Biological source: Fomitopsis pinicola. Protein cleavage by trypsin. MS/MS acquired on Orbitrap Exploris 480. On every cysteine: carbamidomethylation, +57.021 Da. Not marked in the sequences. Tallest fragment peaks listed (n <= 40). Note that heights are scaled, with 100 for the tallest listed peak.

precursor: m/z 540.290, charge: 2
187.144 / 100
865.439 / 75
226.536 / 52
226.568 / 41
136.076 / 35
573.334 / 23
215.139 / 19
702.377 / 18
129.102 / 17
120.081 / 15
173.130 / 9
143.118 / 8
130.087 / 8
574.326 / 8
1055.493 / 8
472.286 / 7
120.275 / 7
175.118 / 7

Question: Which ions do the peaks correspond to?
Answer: y1 at 175.12 | y4 at 472.29 | y5 at 573.33 | y6 at 702.38 | y7 at 865.44 | b2 at 215.14 | a2 at 187.14 | imm(Y) at 136.08

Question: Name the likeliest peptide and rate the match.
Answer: TIYETLSPR (99%)